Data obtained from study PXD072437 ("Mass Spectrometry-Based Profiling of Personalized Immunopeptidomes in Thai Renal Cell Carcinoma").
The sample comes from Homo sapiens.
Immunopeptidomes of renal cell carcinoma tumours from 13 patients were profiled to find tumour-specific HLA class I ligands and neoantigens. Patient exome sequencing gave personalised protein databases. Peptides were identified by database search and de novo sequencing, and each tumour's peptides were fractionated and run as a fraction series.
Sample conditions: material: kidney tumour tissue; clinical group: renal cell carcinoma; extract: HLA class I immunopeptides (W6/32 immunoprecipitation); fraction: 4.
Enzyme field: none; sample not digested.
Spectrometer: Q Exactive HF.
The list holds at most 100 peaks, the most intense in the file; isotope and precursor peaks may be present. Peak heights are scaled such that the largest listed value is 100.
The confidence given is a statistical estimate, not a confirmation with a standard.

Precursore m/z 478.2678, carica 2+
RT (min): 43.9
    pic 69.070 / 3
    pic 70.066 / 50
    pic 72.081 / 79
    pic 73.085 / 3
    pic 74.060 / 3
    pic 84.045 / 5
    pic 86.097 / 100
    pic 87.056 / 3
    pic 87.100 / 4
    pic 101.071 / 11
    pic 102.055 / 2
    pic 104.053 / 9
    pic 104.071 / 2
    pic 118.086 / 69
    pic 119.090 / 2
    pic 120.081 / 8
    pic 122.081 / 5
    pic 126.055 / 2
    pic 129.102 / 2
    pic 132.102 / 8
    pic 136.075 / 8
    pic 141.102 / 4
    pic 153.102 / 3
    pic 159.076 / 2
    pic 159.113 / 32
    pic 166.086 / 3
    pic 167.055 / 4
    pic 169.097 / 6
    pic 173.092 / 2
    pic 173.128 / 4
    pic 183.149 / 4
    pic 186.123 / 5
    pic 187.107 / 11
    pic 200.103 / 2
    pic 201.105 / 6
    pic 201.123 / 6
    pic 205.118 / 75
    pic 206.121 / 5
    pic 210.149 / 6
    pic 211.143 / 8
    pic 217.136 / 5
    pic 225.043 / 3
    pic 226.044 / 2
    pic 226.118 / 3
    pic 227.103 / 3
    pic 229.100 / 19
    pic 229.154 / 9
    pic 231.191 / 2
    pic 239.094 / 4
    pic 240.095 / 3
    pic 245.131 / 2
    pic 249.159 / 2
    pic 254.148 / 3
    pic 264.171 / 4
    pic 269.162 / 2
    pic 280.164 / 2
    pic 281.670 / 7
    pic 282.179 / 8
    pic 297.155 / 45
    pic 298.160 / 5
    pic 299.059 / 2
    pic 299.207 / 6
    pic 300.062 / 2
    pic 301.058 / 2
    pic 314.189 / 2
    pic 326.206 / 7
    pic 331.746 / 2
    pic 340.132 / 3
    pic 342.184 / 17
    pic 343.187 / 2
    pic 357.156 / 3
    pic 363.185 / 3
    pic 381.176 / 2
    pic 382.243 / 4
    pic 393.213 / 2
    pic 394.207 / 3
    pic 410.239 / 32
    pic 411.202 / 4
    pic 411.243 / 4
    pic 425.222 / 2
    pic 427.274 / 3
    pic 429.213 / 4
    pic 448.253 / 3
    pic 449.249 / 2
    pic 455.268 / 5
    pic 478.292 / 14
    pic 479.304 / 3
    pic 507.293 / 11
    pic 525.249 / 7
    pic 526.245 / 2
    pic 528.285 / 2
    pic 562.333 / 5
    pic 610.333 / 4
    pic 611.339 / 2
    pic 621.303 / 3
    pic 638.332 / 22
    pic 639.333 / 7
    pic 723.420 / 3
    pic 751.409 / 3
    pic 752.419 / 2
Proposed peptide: LPAQPMISV, confident
Modified residues: none; Formula: C43H74N10O12S; Theoretical neutral mass: 954.5208 Da; Backbone bonds with an ion: 7 of 8; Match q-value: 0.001; Protein: Kynurenine 3-monooxygenase (KMO, O15229); Residues: 280-288; Taxon: Homo sapiens; Precursor neutral mass: 954.521 Da; Order not fixed by the main ion series: L1-P2
Ions assigned:
immonium P	70.066
immonium V	72.081
immonium V isotope	73.085
immonium Q-NH3	84.045
immonium L/I	86.097
immonium L/I isotope	87.100
immonium Q	101.071
immonium M	104.053
y(1)	118.086
y(1) isotope	119.090
int(PA-CO)	141.102
int(PA)	169.097
int(IS-CO)	173.128
a(2)	183.149
y(2)-H2O	187.107
int(AQ)	200.103
int(PM-CO)	201.105
int(IS)	201.123
y(2)	205.118
y(2) isotope	206.121
b(2)	211.143
int(MI-CO)	217.136
int(QP)	226.118
int(PM)	229.100
int(MI)	245.131
b(3)-H2O	264.171
b(3)	282.179
int(PAQ)	297.155
int(PAQ) isotope	298.160
int(PMI)	342.184
int(PMI) isotope	343.187
int(QPM)	357.156
a(4)	382.243
b(4)-NH3	393.213
int(PAQP)	394.207
b(4)	410.239
b(4) isotope	411.243
int(PMIS)	429.213
y(4)	449.249
b(5)	507.293
int(PAQPM)	525.249
y(5)-H2O	528.285
a(6)	610.333
a(6) isotope	611.339
b(6)-NH3	621.303
b(6)	638.332
b(6) isotope	639.333
a(7)	723.420
b(7)	751.409
b(7) isotope	752.419